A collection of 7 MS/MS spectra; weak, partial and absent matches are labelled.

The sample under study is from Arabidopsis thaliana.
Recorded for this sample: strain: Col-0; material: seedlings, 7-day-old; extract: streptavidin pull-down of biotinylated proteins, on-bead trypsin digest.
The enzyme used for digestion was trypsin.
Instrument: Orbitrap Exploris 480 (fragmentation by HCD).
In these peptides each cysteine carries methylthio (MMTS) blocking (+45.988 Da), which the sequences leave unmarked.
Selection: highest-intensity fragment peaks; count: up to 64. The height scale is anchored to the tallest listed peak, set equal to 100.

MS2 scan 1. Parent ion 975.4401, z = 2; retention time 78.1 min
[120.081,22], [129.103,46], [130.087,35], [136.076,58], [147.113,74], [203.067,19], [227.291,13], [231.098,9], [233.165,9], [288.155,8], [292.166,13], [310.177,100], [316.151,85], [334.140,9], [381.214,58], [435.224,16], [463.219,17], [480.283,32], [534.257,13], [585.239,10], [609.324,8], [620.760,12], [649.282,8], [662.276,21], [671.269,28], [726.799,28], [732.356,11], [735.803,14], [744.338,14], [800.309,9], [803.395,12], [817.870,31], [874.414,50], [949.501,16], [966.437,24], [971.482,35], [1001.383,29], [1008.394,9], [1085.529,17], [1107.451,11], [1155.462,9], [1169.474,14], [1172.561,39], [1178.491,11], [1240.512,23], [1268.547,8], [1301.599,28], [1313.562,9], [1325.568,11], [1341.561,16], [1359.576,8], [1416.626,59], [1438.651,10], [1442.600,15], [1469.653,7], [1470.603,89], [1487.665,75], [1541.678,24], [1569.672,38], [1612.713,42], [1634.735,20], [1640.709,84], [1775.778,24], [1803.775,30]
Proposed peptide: SDLFADESNPAATEVAYK, carrying a sodium ion in place of a proton (+21.982 Da) at an undetermined site (90%)
Observed mass: 1948.866 Da
Ion assignments:
[120.081,22] = imm(F), [129.103,46] = y1-H2O, [130.087,35] = y1-NH3, [136.076,58] = imm(Y), [147.113,74] = y1, [203.067,19] = b2, [227.291,13] = ?, [231.098,9] = int TE, [233.165,9] = ?, [288.155,8] = a3, [292.166,13] = y2-H2O, [310.177,100] = y2, [316.151,85] = b3, [334.140,9] = int FAD, [381.214,58] = y3, [435.224,16] = a4, [463.219,17] = b4, [480.283,32] = y4, [534.257,13] = b5, [585.239,10] = ?, [609.324,8] = y5, [620.760,12] = ?, [649.282,8] = b6, [662.276,21] = ?, [671.269,28] = ?, [726.799,28] = ?, [732.356,11] = ?, [735.803,14] = ?, [744.338,14] = y14++, [800.309,9] = b7, [803.395,12] = ?, [817.870,31] = y15++, [874.414,50] = y16++, [949.501,16] = y9, [966.437,24] = parent-H2O++, [971.482,35] = ?, [1001.383,29] = b9, [1008.394,9] = ?, [1085.529,17] = ?, [1107.451,11] = ?, [1155.462,9] = ?, [1169.474,14] = b11, [1172.561,39] = ?, [1178.491,11] = ?, [1240.512,23] = b12, [1268.547,8] = ?, [1301.599,28] = y12, [1313.562,9] = a13, [1325.568,11] = ?, [1341.561,16] = b13, [1359.576,8] = ?, [1416.626,59] = y13, [1438.651,10] = ?, [1442.600,15] = a14, [1469.653,7] = y14-H2O, [1470.603,89] = b14, [1487.665,75] = y14, [1541.678,24] = a15, [1569.672,38] = b15, [1612.713,42] = a16, [1634.735,20] = y15, [1640.709,84] = b16, [1775.778,24] = a17, [1803.775,30] = b17

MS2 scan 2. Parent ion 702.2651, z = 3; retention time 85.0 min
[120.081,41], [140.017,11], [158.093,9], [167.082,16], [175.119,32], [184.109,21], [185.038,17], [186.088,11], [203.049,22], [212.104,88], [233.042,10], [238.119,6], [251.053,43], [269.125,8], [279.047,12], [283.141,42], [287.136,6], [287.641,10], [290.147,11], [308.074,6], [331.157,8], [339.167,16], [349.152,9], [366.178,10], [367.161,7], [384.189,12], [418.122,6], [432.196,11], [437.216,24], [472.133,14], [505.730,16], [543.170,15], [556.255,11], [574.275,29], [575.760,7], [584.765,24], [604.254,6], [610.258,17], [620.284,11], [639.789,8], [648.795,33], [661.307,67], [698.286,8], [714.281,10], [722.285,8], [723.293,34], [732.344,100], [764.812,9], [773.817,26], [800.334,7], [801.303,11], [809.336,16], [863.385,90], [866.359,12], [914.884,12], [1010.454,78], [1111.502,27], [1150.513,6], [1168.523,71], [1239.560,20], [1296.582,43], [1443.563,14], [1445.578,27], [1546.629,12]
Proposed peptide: ECP(+15.99)NATCGAGT(-18.01)FMASHFDR (40%)
Observed mass: 2103.773 Da
Ion assignments:
[120.081,41] = imm(F), [140.017,11] = ?, [158.093,9] = y1-NH3, [167.082,16] = ?, [175.119,32] = y1, [184.109,21] = ?, [185.038,17] = ?, [186.088,11] = int NA, [203.049,22] = ?, [212.104,88] = int AGT(-18.01), [233.042,10] = ?, [238.119,6] = ?, [251.053,43] = a2, [269.125,8] = int GAGT(-18.01), [279.047,12] = b2, [283.141,42] = ?, [287.136,6] = int NAT, [287.641,10] = y4++, [290.147,11] = y2, [308.074,6] = int TCG, [331.157,8] = y5++, [339.167,16] = ?, [349.152,9] = ?, [366.178,10] = ?, [367.161,7] = ?, [384.189,12] = ?, [418.122,6] = ?, [432.196,11] = y7++, [437.216,24] = y3, [472.133,14] = ?, [505.730,16] = y8++, [543.170,15] = ?, [556.255,11] = ?, [574.275,29] = y4, [575.760,7] = y10++, [584.765,24] = ?, [604.254,6] = ?, [610.258,17] = ?, [620.284,11] = ?, [639.789,8] = y12++, [648.795,33] = ?, [661.307,67] = y5, [698.286,8] = ?, [714.281,10] = y13++, [722.285,8] = ?, [723.293,34] = ?, [732.344,100] = y6, [764.812,9] = y14++, [773.817,26] = ?, [800.334,7] = y15++, [801.303,11] = ?, [809.336,16] = ?, [863.385,90] = y7, [866.359,12] = ?, [914.884,12] = ?, [1010.454,78] = y8, [1111.502,27] = ?, [1150.513,6] = y10, [1168.523,71] = ?, [1239.560,20] = ?, [1296.582,43] = ?, [1443.563,14] = ?, [1445.578,27] = ?, [1546.629,12] = ?

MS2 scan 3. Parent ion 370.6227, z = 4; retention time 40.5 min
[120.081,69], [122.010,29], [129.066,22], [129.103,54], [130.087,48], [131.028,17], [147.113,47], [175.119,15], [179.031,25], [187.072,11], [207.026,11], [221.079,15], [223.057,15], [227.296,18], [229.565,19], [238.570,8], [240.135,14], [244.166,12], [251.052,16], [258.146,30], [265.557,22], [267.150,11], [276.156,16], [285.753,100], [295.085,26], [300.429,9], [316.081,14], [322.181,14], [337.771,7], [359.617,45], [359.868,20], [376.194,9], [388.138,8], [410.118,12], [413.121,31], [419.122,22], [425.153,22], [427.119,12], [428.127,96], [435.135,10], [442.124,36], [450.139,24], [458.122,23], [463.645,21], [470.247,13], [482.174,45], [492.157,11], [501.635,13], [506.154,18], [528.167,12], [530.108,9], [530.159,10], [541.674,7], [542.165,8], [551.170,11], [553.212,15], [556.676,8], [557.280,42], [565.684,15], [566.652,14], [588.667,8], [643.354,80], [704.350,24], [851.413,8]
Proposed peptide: TCVADESHAGCEK with a calcium ion in place of two protons (+37.947 Da); the site is not settled (90%)
Observed mass: 1478.462 Da
Ion assignments:
[120.081,69] = ?, [122.010,29] = ?, [129.066,22] = ?, [129.103,54] = y1-H2O, [130.087,48] = y1-NH3, [131.028,17] = ?, [147.113,47] = y1, [175.119,15] = ?, [179.031,25] = ?, [187.072,11] = ?, [207.026,11] = ?, [221.079,15] = ?, [223.057,15] = a2, [227.296,18] = ?, [229.565,19] = ?, [238.570,8] = ?, [240.135,14] = ?, [244.166,12] = ?, [251.052,16] = b2, [258.146,30] = y2-H2O, [265.557,22] = ?, [267.150,11] = ?, [276.156,16] = y2, [285.753,100] = ?, [295.085,26] = ?, [300.429,9] = ?, [316.081,14] = ?, [322.181,14] = ?, [337.771,7] = ?, [359.617,45] = ?, [359.868,20] = ?, [376.194,9] = ?, [388.138,8] = ?, [410.118,12] = ?, [413.121,31] = ?, [419.122,22] = ?, [425.153,22] = y3, [427.119,12] = ?, [428.127,96] = ?, [435.135,10] = int CVAD, [442.124,36] = ?, [450.139,24] = ?, [458.122,23] = ?, [463.645,21] = y8-H2O++, [470.247,13] = ?, [482.174,45] = y4, [492.157,11] = ?, [501.635,13] = ?, [506.154,18] = ?, [528.167,12] = b10++, [530.108,9] = ?, [530.159,10] = y9++, [541.674,7] = ?, [542.165,8] = ?, [551.170,11] = ?, [553.212,15] = y5, [556.676,8] = y10-H2O++, [557.280,42] = ?, [565.684,15] = y10++, [566.652,14] = ?, [588.667,8] = ?, [643.354,80] = ?, [704.350,24] = ?, [851.413,8] = ?

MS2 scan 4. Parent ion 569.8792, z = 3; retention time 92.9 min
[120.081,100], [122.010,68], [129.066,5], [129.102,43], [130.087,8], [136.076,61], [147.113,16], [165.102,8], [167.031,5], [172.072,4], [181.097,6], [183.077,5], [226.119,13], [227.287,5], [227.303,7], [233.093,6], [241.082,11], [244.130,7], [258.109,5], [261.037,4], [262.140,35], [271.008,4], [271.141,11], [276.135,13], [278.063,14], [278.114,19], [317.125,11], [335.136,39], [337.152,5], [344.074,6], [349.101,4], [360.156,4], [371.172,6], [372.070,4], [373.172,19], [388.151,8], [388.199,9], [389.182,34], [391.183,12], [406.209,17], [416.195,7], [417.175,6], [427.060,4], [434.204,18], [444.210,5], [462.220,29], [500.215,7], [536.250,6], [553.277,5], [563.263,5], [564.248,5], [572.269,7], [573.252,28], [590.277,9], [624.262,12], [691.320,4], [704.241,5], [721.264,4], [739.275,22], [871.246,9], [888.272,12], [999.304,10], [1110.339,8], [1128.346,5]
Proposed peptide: YNGVFQE(-18.01)CCQAEDK (85%)
Bonds covered: 11 of 13; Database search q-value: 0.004; Observed mass: 1706.616 Da
Ion assignments:
[120.081,100] = imm(F), [122.010,68] = ?, [129.066,5] = ?, [129.102,43] = y1-H2O, [130.087,8] = y1-NH3, [136.076,61] = imm(Y), [147.113,16] = y1, [165.102,8] = ?, [167.031,5] = ?, [172.072,4] = int NG, [181.097,6] = ?, [183.077,5] = ?, [226.119,13] = ?, [227.287,5] = ?, [227.303,7] = ?, [233.093,6] = ?, [241.082,11] = ?, [244.130,7] = y2-H2O, [258.109,5] = ?, [261.037,4] = int E(-18.01)C, [262.140,35] = y2, [271.008,4] = ?, [271.141,11] = int NGV, [276.135,13] = int FQ, [278.063,14] = int CQ, [278.114,19] = b2, [317.125,11] = b3-H2O, [335.136,39] = b3, [337.152,5] = ?, [344.074,6] = ?, [349.101,4] = int CQA, [360.156,4] = ?, [371.172,6] = ?, [372.070,4] = ?, [373.172,19] = y3-H2O, [388.151,8] = ?, [388.199,9] = ?, [389.182,34] = ?, [391.183,12] = y3, [406.209,17] = a4, [416.195,7] = b4-H2O, [417.175,6] = b4-NH3, [427.060,4] = int CCQ, [434.204,18] = b4, [444.210,5] = y4-H2O, [462.220,29] = y4, [500.215,7] = ?, [536.250,6] = ?, [553.277,5] = ?, [563.263,5] = b5-H2O, [564.248,5] = b5-NH3, [572.269,7] = y5-H2O, [573.252,28] = y5-NH3, [590.277,9] = y5, [624.262,12] = ?, [691.320,4] = b6-H2O, [704.241,5] = ?, [721.264,4] = y6-H2O, [739.275,22] = y6, [871.246,9] = y7-NH3, [888.272,12] = y7, [999.304,10] = y8, [1110.339,8] = y9-NH3, [1128.346,5] = ?

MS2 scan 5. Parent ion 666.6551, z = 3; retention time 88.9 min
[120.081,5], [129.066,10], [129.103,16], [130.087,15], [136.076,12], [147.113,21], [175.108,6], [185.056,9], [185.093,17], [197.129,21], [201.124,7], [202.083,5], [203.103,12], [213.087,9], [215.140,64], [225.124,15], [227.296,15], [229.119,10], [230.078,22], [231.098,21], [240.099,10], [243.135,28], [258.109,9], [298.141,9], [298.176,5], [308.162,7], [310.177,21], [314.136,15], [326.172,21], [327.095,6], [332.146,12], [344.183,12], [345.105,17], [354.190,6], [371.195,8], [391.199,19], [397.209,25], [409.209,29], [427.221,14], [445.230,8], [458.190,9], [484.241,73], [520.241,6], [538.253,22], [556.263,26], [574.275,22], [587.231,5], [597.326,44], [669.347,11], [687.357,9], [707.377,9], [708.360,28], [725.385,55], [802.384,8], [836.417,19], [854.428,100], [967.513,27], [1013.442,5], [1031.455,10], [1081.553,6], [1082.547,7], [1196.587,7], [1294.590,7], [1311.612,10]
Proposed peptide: ELTTEIDNN(+0.98)IEQISSYK (60%) / ELTTEIDN(+0.98)NIEQISSYK (40%)
Observed mass: 1996.943 Da
Ion assignments (top candidate):
[120.081,5] = ?, [129.066,10] = ?, [129.103,16] = y1-H2O, [130.087,15] = y1-NH3, [136.076,12] = imm(Y), [147.113,21] = y1, [175.108,6] = int TT-CO, [185.056,9] = ?, [185.093,17] = int TT-H2O, [197.129,21] = ?, [201.124,7] = int IS, [202.083,5] = int DN-CO, [203.103,12] = int TT, [213.087,9] = int TE-H2O, [215.140,64] = a2, [225.124,15] = b2-H2O, [227.296,15] = ?, [229.119,10] = int ID, [230.078,22] = int DN, [231.098,21] = int TE, [240.099,10] = int EQ-H2O, [243.135,28] = b2, [258.109,9] = int EQ, [298.141,9] = ?, [298.176,5] = ?, [308.162,7] = ?, [310.177,21] = y2, [314.136,15] = int TTE-H2O, [326.172,21] = b3-H2O, [327.095,6] = ?, [332.146,12] = int TTE, [344.183,12] = b3, [345.105,17] = int DNN(+0.98), [354.190,6] = y6-H2O++, [371.195,8] = int IEQ, [391.199,19] = ?, [397.209,25] = y3, [409.209,29] = ?, [427.221,14] = b4-H2O, [445.230,8] = b4, [458.190,9] = int IDNN(+0.98), [484.241,73] = y4, [520.241,6] = ?, [538.253,22] = ?, [556.263,26] = b5-H2O, [574.275,22] = b5, [587.231,5] = ?, [597.326,44] = y5, [669.347,11] = b6-H2O, [687.357,9] = b6, [707.377,9] = y6-H2O, [708.360,28] = y6-NH3, [725.385,55] = y6, [802.384,8] = b7, [836.417,19] = y7-H2O, [854.428,100] = y7, [967.513,27] = y8, [1013.442,5] = b9-H2O, [1031.455,10] = b9, [1081.553,6] = ?, [1082.547,7] = y9, [1196.587,7] = y10, [1294.590,7] = y11-NH3, [1311.612,10] = y11

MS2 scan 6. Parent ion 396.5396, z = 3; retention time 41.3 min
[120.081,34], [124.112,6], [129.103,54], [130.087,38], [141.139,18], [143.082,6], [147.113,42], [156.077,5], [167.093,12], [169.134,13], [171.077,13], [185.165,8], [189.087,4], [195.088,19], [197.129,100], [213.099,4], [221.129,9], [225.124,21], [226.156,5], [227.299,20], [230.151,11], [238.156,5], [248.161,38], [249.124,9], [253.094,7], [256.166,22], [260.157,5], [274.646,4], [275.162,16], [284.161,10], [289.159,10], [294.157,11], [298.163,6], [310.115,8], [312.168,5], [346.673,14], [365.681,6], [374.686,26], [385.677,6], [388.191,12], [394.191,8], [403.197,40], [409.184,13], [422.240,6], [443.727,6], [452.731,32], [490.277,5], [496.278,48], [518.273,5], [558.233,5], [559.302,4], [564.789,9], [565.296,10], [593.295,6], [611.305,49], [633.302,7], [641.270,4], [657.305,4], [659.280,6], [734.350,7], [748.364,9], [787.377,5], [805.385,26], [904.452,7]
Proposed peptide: ST(-18.01)LVGHDTFTK (50%) / S(-18.01)TLVGHDTFTK (35%)
Observed mass: 1186.597 Da
Ion assignments (top candidate):
[120.081,34] = imm(F), [124.112,6] = ?, [129.103,54] = y1-H2O, [130.087,38] = y1-NH3, [141.139,18] = ?, [143.082,6] = a2, [147.113,42] = y1, [156.077,5] = ?, [167.093,12] = int GH-CO, [169.134,13] = int T(-18.01)L-CO, [171.077,13] = b2, [185.165,8] = ?, [189.087,4] = ?, [195.088,19] = int GH, [197.129,100] = int T(-18.01)L, [213.099,4] = ?, [221.129,9] = int TF-CO, [225.124,21] = ?, [226.156,5] = ?, [227.299,20] = ?, [230.151,11] = y2-H2O, [238.156,5] = ?, [248.161,38] = y2, [249.124,9] = int TF, [253.094,7] = int HD, [256.166,22] = a3, [260.157,5] = ?, [274.646,4] = ?, [275.162,16] = ?, [284.161,10] = b3, [289.159,10] = b6++, [294.157,11] = int VGH, [298.163,6] = ?, [310.115,8] = int GHD, [312.168,5] = ?, [346.673,14] = b7++, [365.681,6] = y6-H2O++, [374.686,26] = y6++, [385.677,6] = ?, [388.191,12] = b8-H2O++, [394.191,8] = y7-H2O++, [403.197,40] = y7++, [409.184,13] = int VGHD, [422.240,6] = b5-H2O, [443.727,6] = y8-H2O++, [452.731,32] = y8++, [490.277,5] = ?, [496.278,48] = y4, [518.273,5] = ?, [558.233,5] = ?, [559.302,4] = b6-H2O, [564.789,9] = ?, [565.296,10] = ?, [593.295,6] = y5-H2O, [611.305,49] = y5, [633.302,7] = ?, [641.270,4] = ?, [657.305,4] = ?, [659.280,6] = ?, [734.350,7] = ?, [748.364,9] = y6, [787.377,5] = y7-H2O, [805.385,26] = y7, [904.452,7] = y8

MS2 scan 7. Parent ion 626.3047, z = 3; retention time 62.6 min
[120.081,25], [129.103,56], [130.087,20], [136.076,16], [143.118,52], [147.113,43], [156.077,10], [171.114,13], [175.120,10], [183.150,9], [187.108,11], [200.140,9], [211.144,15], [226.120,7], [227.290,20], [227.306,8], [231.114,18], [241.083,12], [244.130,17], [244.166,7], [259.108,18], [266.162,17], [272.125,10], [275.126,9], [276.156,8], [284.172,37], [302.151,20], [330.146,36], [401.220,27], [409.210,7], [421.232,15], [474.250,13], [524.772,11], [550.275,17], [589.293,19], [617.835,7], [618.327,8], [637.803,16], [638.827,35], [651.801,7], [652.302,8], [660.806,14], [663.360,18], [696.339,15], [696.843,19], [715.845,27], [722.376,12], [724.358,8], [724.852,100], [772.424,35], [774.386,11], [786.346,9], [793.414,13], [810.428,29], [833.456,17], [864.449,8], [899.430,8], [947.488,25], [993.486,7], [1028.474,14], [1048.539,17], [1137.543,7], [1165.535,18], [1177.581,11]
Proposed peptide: EFAVGN(-17.03)VETHFIEHHK (70%)
Observed mass: 1875.892 Da
Ion assignments:
[120.081,25] = imm(F), [129.103,56] = y1-H2O, [130.087,20] = y1-NH3, [136.076,16] = ?, [143.118,52] = ?, [147.113,43] = y1, [156.077,10] = ?, [171.114,13] = ?, [175.120,10] = ?, [183.150,9] = ?, [187.108,11] = ?, [200.140,9] = ?, [211.144,15] = ?, [226.120,7] = ?, [227.290,20] = ?, [227.306,8] = ?, [231.114,18] = ?, [241.083,12] = ?, [244.130,17] = ?, [244.166,7] = ?, [259.108,18] = b2-H2O, [266.162,17] = y2-H2O, [272.125,10] = ?, [275.126,9] = ?, [276.156,8] = ?, [284.172,37] = y2, [302.151,20] = ?, [330.146,36] = b3-H2O, [401.220,27] = ?, [409.210,7] = ?, [421.232,15] = y3, [474.250,13] = y7++, [524.772,11] = y8++, [550.275,17] = y4, [589.293,19] = y9++, [617.835,7] = ?, [618.327,8] = ?, [637.803,16] = ?, [638.827,35] = y10++, [651.801,7] = ?, [652.302,8] = ?, [660.806,14] = ?, [663.360,18] = y5, [696.339,15] = ?, [696.843,19] = ?, [715.845,27] = y12++, [722.376,12] = ?, [724.358,8] = ?, [724.852,100] = ?, [772.424,35] = ?, [774.386,11] = ?, [786.346,9] = ?, [793.414,13] = ?, [810.428,29] = y6, [833.456,17] = ?, [864.449,8] = ?, [899.430,8] = ?, [947.488,25] = y7, [993.486,7] = ?, [1028.474,14] = ?, [1048.539,17] = y8, [1137.543,7] = ?, [1165.535,18] = ?, [1177.581,11] = y9